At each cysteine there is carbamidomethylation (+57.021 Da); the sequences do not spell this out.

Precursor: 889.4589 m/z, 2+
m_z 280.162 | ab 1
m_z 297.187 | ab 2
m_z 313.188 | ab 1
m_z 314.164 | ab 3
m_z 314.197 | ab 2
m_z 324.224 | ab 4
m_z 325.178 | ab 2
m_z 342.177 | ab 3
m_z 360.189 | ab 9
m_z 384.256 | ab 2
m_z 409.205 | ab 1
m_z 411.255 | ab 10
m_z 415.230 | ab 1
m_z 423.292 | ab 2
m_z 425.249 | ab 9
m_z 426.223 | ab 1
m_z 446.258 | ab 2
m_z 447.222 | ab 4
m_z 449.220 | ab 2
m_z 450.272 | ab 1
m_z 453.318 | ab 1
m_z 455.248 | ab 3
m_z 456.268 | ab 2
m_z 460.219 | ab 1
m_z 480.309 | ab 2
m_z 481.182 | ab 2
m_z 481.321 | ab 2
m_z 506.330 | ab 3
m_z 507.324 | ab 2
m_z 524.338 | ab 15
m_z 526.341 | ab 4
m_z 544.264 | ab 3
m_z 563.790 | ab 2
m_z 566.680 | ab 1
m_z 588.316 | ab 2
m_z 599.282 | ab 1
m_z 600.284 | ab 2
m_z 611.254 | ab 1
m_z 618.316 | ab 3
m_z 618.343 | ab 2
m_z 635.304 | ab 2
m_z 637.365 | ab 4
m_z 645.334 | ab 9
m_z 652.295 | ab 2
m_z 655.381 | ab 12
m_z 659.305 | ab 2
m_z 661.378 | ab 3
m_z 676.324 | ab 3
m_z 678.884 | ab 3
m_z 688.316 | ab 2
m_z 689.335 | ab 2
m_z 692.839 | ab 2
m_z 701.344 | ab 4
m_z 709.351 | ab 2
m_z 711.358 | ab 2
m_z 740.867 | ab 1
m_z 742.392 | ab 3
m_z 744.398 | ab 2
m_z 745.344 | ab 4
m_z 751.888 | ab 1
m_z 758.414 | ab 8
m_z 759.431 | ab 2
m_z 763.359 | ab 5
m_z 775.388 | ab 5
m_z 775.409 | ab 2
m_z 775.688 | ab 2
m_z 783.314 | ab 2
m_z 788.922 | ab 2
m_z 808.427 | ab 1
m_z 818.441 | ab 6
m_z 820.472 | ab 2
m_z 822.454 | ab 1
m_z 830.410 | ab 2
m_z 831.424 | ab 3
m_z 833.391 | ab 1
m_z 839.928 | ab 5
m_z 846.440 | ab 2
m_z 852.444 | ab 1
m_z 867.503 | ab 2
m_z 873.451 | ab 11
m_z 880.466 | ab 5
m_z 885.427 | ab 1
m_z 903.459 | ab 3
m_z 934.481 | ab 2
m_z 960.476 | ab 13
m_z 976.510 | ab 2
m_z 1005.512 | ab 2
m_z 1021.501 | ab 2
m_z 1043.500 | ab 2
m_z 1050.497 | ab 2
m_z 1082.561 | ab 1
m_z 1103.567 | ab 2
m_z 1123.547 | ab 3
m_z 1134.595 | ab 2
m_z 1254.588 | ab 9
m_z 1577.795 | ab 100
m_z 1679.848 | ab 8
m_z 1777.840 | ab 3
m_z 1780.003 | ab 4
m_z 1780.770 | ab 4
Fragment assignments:
b3-18 280.162
b4 411.255
y4 425.249
b5-18 506.330
b5 524.338
y5 588.316
b6-18 637.365
y6 645.334
b6 655.381
y13(2+) 740.867
y7 758.414
b7 818.441
y15(2+) 839.928
y8 873.451
parent-18(2+) 880.466
y9 960.476
y10 1123.547
y11 1254.588
y14 1577.795
Hits:
#1 VTPLLMYSDLGYVIHG (confidence 99%)
Mods: none | Elemental formula: C83H128N18O23S | Mass error: -4.9 ppm | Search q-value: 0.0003 | Source protein: Ectonucleotide pyrophosphatase/phosphodiesterase family member 7 (ENPP7, Q6UWV6) | Organism: Homo sapiens | Observed mass: 1776.903 Da | Specificity: one end was not made by the enzyme | Order not shown by the fragments: V13-G16

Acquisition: Proteins were cut into peptides with trypsin.